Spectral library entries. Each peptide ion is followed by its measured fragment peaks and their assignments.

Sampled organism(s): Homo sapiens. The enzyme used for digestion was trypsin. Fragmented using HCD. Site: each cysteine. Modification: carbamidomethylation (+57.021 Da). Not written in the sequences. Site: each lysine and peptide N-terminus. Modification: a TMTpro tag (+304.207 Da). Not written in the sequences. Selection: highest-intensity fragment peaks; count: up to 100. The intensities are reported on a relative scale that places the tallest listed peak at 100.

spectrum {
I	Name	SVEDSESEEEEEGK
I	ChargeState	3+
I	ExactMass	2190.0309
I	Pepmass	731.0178
m/z = 148.060; abundance = 2.5
m/z = 153.065; abundance = 2.7
m/z = 154.050; abundance = 2.8
m/z = 167.081; abundance = 3.7
m/z = 168.065; abundance = 2.6
m/z = 171.076; abundance = 6.0
m/z = 175.071; abundance = 2.2; label = DS-28 internal
m/z = 175.118; abundance = 1.9
m/z = 181.060; abundance = 5.7
m/z = 185.055; abundance = 3.3; label = DS-18 internal
m/z = 189.087; abundance = 11.4; label = SE-28 internal
m/z = 195.076; abundance = 8.3
m/z = 199.071; abundance = 26.6; label = SE-18 internal
m/z = 203.066; abundance = 2.5; label = DS internal
m/z = 213.087; abundance = 9.8
m/z = 217.081; abundance = 24.1; label = SE internal
m/z = 226.163; abundance = 2.4; label = y(1)^2
m/z = 227.066; abundance = 3.9; label = ED-18 internal
m/z = 227.839; abundance = 4.6
m/z = 227.847; abundance = 2.6
m/z = 230.170; abundance = 10.0
m/z = 231.097; abundance = 12.5; label = EE-28 internal
m/z = 233.180; abundance = 5.1
m/z = 241.081; abundance = 44.0; label = EE-18 internal
m/z = 245.076; abundance = 2.3; label = ED internal
m/z = 254.673; abundance = 3.3; label = y(2)^2
m/z = 259.092; abundance = 34.8; label = EE internal
m/z = 268.092; abundance = 3.4
m/z = 286.103; abundance = 7.5
m/z = 296.087; abundance = 2.5
m/z = 305.213; abundance = 10.4; label = intact tag
m/z = 310.103; abundance = 3.0
m/z = 310.190; abundance = 2.8; label = y(3)-18^2
m/z = 310.682; abundance = 2.6; label = y(3)-17^2
m/z = 314.098; abundance = 4.5
m/z = 324.118; abundance = 1.8
m/z = 328.113; abundance = 7.7; label = ESE-18 internal
m/z = 346.124; abundance = 10.1; label = ESE internal
m/z = 352.113; abundance = 8.1
m/z = 364.251; abundance = 1.9; label = a(1)
m/z = 370.123; abundance = 7.8; label = EEE-18 internal
m/z = 374.235; abundance = 3.1
m/z = 388.134; abundance = 5.1; label = EEE internal
m/z = 388.287; abundance = 7.1
m/z = 392.245; abundance = 17.5; label = b(1)
m/z = 401.130; abundance = 2.8
m/z = 402.706; abundance = 4.7
m/z = 411.711; abundance = 3.7
m/z = 439.145; abundance = 2.7
m/z = 451.319; abundance = 26.1; label = y(1)
m/z = 457.155; abundance = 2.5
m/z = 463.318; abundance = 4.4; label = a(2)
m/z = 467.227; abundance = 10.1
m/z = 473.303; abundance = 4.6; label = b(2)-18
m/z = 475.165; abundance = 2.3; label = ESEE internal
m/z = 476.232; abundance = 3.3
m/z = 491.313; abundance = 28.6; label = b(2)
m/z = 492.732; abundance = 2.1
m/z = 499.165; abundance = 2.2
m/z = 501.738; abundance = 5.7
m/z = 507.337; abundance = 3.0
m/z = 508.340; abundance = 100.0; label = y(2)
m/z = 510.742; abundance = 9.3
m/z = 519.748; abundance = 5.0
m/z = 552.260; abundance = 1.9
m/z = 575.265; abundance = 7.4
m/z = 592.362; abundance = 4.5; label = a(3)
m/z = 619.372; abundance = 11.5; label = y(3)-18
m/z = 620.355; abundance = 35.6; label = b(3)
m/z = 637.382; abundance = 49.3; label = y(3)
m/z = 651.232; abundance = 4.0
m/z = 665.676; abundance = 2.0
m/z = 666.010; abundance = 3.2
m/z = 682.357; abundance = 2.0
m/z = 717.373; abundance = 3.4; label = b(4)-18
m/z = 734.380; abundance = 1.8
m/z = 735.382; abundance = 64.0; label = b(4)
m/z = 748.414; abundance = 7.3; label = y(4)-18
m/z = 766.424; abundance = 27.8; label = y(4)
m/z = 794.419; abundance = 2.9; label = a(5)
m/z = 804.404; abundance = 18.5; label = b(5)-18
m/z = 822.414; abundance = 32.7; label = b(5)
m/z = 859.444; abundance = 2.2
m/z = 877.456; abundance = 5.0; label = y(5)-18
m/z = 895.467; abundance = 12.0; label = y(5)
m/z = 923.461; abundance = 9.3; label = a(6)
m/z = 933.445; abundance = 9.7; label = b(6)-18
m/z = 951.456; abundance = 50.7; label = b(6)
m/z = 988.486; abundance = 1.9
m/z = 1002.466; abundance = 2.3
m/z = 1006.498; abundance = 2.6; label = y(6)-18
m/z = 1010.494; abundance = 3.5; label = a(7)
m/z = 1020.477; abundance = 21.1; label = b(7)-18
m/z = 1024.509; abundance = 6.3; label = y(6)
m/z = 1038.488; abundance = 19.0; label = b(7)
m/z = 1139.539; abundance = 4.9; label = a(8)
m/z = 1149.522; abundance = 6.3; label = b(8)-18
m/z = 1167.531; abundance = 17.8; label = b(8)
m/z = 1296.573; abundance = 9.1; label = b(9)
m/z = 1425.614; abundance = 3.4; label = b(10)
}
ID confidence: 0.99

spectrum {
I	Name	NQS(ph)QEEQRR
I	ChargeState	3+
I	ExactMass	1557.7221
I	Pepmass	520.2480
m/z = 120.069; abundance = 2.1
m/z = 149.044; abundance = 1.6
m/z = 153.066; abundance = 3.0
m/z = 157.108; abundance = 2.7; label = y(1)-18
m/z = 158.092; abundance = 3.7; label = y(1)-17
m/z = 167.055; abundance = 2.8
m/z = 167.082; abundance = 1.2
m/z = 170.092; abundance = 1.3
m/z = 175.119; abundance = 24.9; label = y(1)
m/z = 181.061; abundance = 3.1
m/z = 198.087; abundance = 3.9
m/z = 209.092; abundance = 1.2
m/z = 226.082; abundance = 1.5
m/z = 227.840; abundance = 6.3
m/z = 227.847; abundance = 1.2
m/z = 230.143; abundance = 7.7; label = y(3)^2
m/z = 230.170; abundance = 2.7
m/z = 241.082; abundance = 1.9
m/z = 248.193; abundance = 1.5
m/z = 277.648; abundance = 1.9
m/z = 278.077; abundance = 1.3
m/z = 282.051; abundance = 1.6
m/z = 286.151; abundance = 2.4; label = y(4)-17^2
m/z = 291.645; abundance = 1.6
m/z = 294.664; abundance = 4.0; label = y(4)^2
m/z = 297.165; abundance = 1.3
m/z = 299.061; abundance = 4.0
m/z = 300.061; abundance = 4.6
m/z = 300.159; abundance = 3.5
m/z = 303.177; abundance = 2.2
m/z = 305.214; abundance = 3.3; label = intact tag
m/z = 308.672; abundance = 3.2
m/z = 309.119; abundance = 2.0
m/z = 310.103; abundance = 1.2
m/z = 314.193; abundance = 2.0; label = y(2)-17
m/z = 317.186; abundance = 2.5
m/z = 322.240; abundance = 1.3
m/z = 327.131; abundance = 1.2
m/z = 359.185; abundance = 1.3; label = y(5)^2
m/z = 399.246; abundance = 1.3
m/z = 414.209; abundance = 1.9; label = y(6)-18^2
m/z = 419.256; abundance = 8.9; label = b(1)
m/z = 423.214; abundance = 3.1; label = y(6)^2
m/z = 425.224; abundance = 2.1
m/z = 436.283; abundance = 2.3
m/z = 442.252; abundance = 4.5; label = y(3)-17
m/z = 451.318; abundance = 1.4
m/z = 459.277; abundance = 2.6; label = y(3)
m/z = 461.216; abundance = 1.6
m/z = 470.235; abundance = 1.7
m/z = 470.561; abundance = 4.5
m/z = 476.237; abundance = 3.8
m/z = 481.585; abundance = 2.0
m/z = 481.912; abundance = 6.1
m/z = 487.252; abundance = 1.6
m/z = 487.588; abundance = 100.0; label = prec-98^3
m/z = 487.612; abundance = 1.8
m/z = 487.898; abundance = 1.8
m/z = 493.592; abundance = 11.7
m/z = 510.277; abundance = 1.7
m/z = 513.242; abundance = 1.4
m/z = 528.288; abundance = 1.3
m/z = 547.314; abundance = 2.8; label = b(2)
m/z = 553.283; abundance = 2.0
m/z = 561.748; abundance = 1.8
m/z = 571.292; abundance = 5.2; label = y(4)-17
m/z = 578.776; abundance = 1.4
m/z = 588.320; abundance = 2.2; label = y(4)
m/z = 615.293; abundance = 1.3
m/z = 616.296; abundance = 2.9
m/z = 616.335; abundance = 2.3; label = b(3)-98
m/z = 641.300; abundance = 1.6
m/z = 641.798; abundance = 5.5
m/z = 644.306; abundance = 3.1
m/z = 644.807; abundance = 5.7
m/z = 649.813; abundance = 2.2
m/z = 650.310; abundance = 17.4
m/z = 652.316; abundance = 10.3
m/z = 652.818; abundance = 11.6
m/z = 653.319; abundance = 25.3
m/z = 662.325; abundance = 1.3
m/z = 664.809; abundance = 2.0
m/z = 666.814; abundance = 2.1
m/z = 682.324; abundance = 1.9
m/z = 700.334; abundance = 7.1; label = y(5)-17
m/z = 727.370; abundance = 1.5
m/z = 793.354; abundance = 2.0
m/z = 811.366; abundance = 3.0
m/z = 828.394; abundance = 1.8; label = y(6)-17
m/z = 868.390; abundance = 2.0
m/z = 873.429; abundance = 1.4; label = b(5)-98
m/z = 880.388; abundance = 1.4
m/z = 886.402; abundance = 1.3
m/z = 897.414; abundance = 2.1
m/z = 914.443; abundance = 1.9; label = y(7)-98
m/z = 925.410; abundance = 1.2
m/z = 982.470; abundance = 1.4
m/z = 1002.475; abundance = 2.5; label = b(6)-98
m/z = 1025.474; abundance = 4.6
m/z = 1149.527; abundance = 1.5
}
ID confidence: 0.99